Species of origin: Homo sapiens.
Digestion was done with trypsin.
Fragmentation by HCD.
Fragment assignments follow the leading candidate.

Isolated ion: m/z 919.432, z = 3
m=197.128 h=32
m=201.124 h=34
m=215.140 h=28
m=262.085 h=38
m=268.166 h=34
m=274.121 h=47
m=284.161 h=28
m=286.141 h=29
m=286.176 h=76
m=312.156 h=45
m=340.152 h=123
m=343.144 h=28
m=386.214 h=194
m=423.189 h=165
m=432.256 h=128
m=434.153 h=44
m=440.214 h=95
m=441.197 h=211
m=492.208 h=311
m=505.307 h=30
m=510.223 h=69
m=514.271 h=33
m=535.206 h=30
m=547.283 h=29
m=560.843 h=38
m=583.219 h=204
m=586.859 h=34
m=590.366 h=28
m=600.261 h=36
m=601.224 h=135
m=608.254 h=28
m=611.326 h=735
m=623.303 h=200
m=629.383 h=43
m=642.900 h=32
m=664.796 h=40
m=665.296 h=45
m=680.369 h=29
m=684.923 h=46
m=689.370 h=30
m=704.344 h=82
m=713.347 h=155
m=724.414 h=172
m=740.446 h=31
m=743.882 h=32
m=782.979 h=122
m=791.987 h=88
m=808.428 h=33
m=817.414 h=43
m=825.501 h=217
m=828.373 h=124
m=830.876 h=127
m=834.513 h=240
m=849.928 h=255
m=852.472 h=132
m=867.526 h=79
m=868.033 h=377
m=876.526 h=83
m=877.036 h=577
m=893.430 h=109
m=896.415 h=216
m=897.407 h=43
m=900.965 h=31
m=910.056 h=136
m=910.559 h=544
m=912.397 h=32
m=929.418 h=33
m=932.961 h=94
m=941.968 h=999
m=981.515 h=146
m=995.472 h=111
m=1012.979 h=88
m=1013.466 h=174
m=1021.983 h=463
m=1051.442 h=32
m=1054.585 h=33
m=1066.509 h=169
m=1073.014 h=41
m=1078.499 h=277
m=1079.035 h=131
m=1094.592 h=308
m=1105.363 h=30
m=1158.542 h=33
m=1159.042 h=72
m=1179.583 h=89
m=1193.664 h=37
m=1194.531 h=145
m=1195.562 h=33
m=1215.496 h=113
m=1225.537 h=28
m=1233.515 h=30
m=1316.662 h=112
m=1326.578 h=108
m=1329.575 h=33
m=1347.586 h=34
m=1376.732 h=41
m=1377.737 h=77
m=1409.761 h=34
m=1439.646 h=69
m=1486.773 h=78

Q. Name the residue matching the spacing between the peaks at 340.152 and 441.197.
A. The two peaks differ by 101.045; this matches threonine (T), residue mass 101.048.

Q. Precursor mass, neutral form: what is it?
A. Take the m/z, subtract 1.00728, multiply what remains by 3, and you get 2755.274 Da.

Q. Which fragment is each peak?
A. y4 (432.256) | y5 (547.283) | y8 (896.415) | y9 (995.472) | y10 (1066.509) | y11 (1179.583) | y12 (1316.662) | y14 (1486.773) | y14^2 (743.882) | y16^2 (849.928) | y17^2 (893.430) | y18^2 (941.968) | y19^2 (1021.983) | y21^2 (1158.542) | b3 (340.152) | b4 (441.197) | b5 (601.224) | y18-H2O^2 (932.961) | y19-H2O^2 (1012.979) | y19-NH3^2 (1013.466) | b4-H2O (423.189) | b5-H2O (583.219) | a3 (312.156) | internal DGL (286.141) | internal C[Carbamidomethyl]LC[Carbamidomethyl] (434.153) | y21^2 13C (1159.042)

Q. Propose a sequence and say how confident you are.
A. [Gln->pyro-Glu]-QEVTC[Carbamidomethyl]LC[Carbamidomethyl]PSPDGLHLAVGYEDGSIR (secure)

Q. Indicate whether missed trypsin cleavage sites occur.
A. Count: 0.

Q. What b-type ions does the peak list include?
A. b3, b4 and b5.